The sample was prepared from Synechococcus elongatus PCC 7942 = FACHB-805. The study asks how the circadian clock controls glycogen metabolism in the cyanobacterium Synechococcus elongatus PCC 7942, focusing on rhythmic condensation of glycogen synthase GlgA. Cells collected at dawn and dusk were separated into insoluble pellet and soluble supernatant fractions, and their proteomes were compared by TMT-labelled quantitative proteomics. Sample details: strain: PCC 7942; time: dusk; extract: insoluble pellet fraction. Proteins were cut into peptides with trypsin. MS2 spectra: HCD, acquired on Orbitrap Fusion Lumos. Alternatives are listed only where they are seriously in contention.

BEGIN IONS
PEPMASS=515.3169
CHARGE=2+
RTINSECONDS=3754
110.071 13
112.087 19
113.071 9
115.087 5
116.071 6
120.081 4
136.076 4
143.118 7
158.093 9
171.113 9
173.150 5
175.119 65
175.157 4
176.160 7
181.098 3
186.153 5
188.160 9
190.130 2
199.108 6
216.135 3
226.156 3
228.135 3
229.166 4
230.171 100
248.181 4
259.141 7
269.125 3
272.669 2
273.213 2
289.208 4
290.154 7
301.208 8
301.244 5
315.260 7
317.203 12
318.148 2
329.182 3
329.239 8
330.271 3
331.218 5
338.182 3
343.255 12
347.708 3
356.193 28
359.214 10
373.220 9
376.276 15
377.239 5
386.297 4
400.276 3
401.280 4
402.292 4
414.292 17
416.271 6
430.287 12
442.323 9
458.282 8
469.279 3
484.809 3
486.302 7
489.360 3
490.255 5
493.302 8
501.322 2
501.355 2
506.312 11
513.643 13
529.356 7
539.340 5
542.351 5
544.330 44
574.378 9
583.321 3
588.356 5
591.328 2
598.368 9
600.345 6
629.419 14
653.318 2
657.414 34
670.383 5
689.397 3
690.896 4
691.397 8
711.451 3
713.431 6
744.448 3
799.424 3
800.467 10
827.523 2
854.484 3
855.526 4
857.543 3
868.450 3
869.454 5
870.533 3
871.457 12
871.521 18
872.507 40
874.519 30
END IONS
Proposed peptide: (+229.16)-SINLPTR
Confidence: 0.99
PTMs: a TMT 6/10/11-plex tag on the N-terminus | Elemental formula: C42[13C]4H81N12[15N]O13 | Monoisotopic mass: 1028.6181 Da | Observed mass: 1028.619 Da | Order not fixed by the main ion series: P5-T6
Fragment assignments: 175.119 [y1] | 373.220 [y3] | 486.302 [y4] | 600.345 [y5] | 713.431 [y6] | 317.203 [b1] | 430.287 [b2] | 544.330 [b3] | 657.414 [b4] | 158.093 [y1-NH3] | 259.141 [y2-NH3] | 356.193 [y3-NH3] | 469.279 [y4-NH3] | 583.321 [y5-NH3] | 289.208 [a1] | 402.292 [a2] | 629.419 [a4] | 506.312 [prec-H2O^2] | 112.087 [imm R-NH3] | 230.171 [intact tag]